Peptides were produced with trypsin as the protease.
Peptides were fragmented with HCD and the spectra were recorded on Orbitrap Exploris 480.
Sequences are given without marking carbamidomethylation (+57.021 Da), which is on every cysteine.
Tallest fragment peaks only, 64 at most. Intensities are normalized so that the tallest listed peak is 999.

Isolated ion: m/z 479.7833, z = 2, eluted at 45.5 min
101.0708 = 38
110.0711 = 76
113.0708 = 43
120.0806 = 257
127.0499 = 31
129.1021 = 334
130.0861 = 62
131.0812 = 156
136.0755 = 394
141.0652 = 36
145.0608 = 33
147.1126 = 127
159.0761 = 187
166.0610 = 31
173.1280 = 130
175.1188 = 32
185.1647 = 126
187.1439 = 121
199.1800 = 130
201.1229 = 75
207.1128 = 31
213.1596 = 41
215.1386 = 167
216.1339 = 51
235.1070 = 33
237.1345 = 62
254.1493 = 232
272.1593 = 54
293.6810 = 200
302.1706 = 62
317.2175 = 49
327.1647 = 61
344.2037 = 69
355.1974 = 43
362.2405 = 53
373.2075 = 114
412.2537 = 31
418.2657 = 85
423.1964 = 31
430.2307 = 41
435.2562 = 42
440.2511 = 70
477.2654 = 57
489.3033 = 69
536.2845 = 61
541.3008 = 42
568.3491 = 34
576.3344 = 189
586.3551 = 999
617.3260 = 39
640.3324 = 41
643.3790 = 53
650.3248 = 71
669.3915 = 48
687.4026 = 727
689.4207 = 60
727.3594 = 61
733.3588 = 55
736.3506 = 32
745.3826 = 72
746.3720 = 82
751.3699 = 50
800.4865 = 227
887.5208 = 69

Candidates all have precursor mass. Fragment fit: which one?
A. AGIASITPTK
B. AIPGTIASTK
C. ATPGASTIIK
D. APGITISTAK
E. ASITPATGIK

Option E. b and y ions that find a matching peak: 2 for A, 3 for B, 4 for C, 3 for D and 14 for E.

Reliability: 0.99
Annotated peaks:
y1-H2O: 129.1021
y1-NH3: 130.0861
a2: 131.0812
b2-H2O: 141.0652
y1: 147.1126
b2: 159.0761
internal SI-CO: 173.1280
internal IT-CO: 187.1439
internal SI: 201.1229
internal IT: 215.1386
b3-H2O: 254.1493
b3: 272.1593
y6(2+): 293.6810
internal SIT: 302.1706
y3: 317.2175
internal PATG: 327.1647
y7(2+): 344.2037
b4-H2O: 355.1974
b4: 373.2075
y4: 418.2657
y9-H2O(2+): 435.2562
internal PATGI: 440.2511
y5: 489.3033
b6: 541.3008
y6-H2O: 568.3491
y6: 586.3551
y7-H2O: 669.3915
y7: 687.4026
y8: 800.4865
y9: 887.5208
Likely co-fragmented peptide: VHADLNTLSDKVK (3+), giving b2 237.1345, b4 423.1964, b5 536.2845, y5 576.3344, b6 650.3248, y6 689.4207, b7 751.3699